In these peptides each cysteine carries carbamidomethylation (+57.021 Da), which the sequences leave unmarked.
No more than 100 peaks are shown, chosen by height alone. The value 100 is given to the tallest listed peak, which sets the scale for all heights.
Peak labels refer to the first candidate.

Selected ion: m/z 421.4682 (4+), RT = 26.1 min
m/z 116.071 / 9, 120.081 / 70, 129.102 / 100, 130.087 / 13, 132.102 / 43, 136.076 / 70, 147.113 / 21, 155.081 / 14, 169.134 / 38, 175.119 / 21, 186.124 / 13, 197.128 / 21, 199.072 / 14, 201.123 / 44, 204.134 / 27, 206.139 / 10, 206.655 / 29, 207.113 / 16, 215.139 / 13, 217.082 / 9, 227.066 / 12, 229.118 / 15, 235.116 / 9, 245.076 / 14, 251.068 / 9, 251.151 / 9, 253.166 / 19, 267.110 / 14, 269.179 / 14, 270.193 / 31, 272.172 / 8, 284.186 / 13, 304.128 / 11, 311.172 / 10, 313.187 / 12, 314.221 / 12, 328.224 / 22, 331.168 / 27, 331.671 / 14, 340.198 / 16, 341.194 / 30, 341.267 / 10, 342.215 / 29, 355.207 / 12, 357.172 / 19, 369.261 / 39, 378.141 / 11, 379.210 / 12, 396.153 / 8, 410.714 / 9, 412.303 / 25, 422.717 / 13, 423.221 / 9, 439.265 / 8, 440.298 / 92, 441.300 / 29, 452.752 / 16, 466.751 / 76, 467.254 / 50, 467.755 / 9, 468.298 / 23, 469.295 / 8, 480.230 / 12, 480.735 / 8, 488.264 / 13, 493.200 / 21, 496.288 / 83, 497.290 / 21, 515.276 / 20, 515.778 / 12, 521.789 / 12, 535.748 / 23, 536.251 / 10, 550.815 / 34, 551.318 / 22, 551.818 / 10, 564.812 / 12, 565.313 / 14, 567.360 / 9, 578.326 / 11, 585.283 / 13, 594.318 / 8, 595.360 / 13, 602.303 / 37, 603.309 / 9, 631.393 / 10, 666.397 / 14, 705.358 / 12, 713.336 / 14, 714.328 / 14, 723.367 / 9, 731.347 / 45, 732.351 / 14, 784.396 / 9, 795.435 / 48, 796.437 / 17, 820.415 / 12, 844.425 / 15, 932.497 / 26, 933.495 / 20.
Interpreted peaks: 120.081 F immonium; 129.102 y1-H2O; 130.087 y1-NH3; 147.113 y1; 186.124 b2; 204.134 y2; 311.172 int. GVPG; 314.221 a4; 341.194 y3; 342.215 b4; 357.172 y6-H2O++; 439.265 b5; 480.230 y8++; 480.735 y8++ iso1; 488.264 y4; 496.288 b6; 497.290 b6 iso1; 535.748 y9-H2O++; 536.251 y9-H2O++ iso1; 567.360 a7; 578.326 b7-NH3; 585.283 y5-NH3; 595.360 b7; 602.303 y5; 603.309 y5 iso1; 713.336 y6-H2O; 714.328 y6-NH3; 731.347 y6; 732.351 y6 iso1; 844.425 y7
Sequences that fit:
- GKGVPGVEDLENFHGK, probability 0.99
PTMs: none; Calculated mass: 1681.8424 Da; Bond coverage: 13 of 15; Observed mass: 1681.844 Da

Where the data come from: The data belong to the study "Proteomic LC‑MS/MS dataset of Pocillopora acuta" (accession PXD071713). Derived from Pocillopora acuta. The proteins underwent trypsin digestion. The spectra come from Q Exactive HF, and fragmentation was by HCD.